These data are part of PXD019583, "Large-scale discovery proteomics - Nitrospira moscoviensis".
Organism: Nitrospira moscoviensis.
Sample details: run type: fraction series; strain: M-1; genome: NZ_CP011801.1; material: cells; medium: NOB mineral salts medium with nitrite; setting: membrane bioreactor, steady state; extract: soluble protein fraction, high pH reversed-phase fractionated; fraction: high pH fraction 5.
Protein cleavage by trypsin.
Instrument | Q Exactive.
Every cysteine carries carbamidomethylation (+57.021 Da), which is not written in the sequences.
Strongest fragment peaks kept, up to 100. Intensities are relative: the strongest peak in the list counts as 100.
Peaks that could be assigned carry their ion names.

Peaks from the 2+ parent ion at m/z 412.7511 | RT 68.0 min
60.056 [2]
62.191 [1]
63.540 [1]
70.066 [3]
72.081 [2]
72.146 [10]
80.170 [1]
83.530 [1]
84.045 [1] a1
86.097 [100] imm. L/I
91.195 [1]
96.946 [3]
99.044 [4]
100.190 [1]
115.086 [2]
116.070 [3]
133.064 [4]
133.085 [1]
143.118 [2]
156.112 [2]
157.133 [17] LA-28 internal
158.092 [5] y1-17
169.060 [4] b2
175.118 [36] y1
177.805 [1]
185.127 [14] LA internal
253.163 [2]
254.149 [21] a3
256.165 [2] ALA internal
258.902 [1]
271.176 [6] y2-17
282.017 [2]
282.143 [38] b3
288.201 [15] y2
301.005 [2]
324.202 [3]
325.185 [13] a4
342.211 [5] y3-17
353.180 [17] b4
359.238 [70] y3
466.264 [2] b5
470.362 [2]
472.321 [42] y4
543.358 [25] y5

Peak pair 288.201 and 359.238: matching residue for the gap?
The two peaks differ by 71.037; this matches alanine (A), residue mass 71.037.

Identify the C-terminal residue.
Arginine (R).

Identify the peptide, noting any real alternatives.
[Gln->pyro-Glu]-QGLALALR
Assignment confidence: 0.99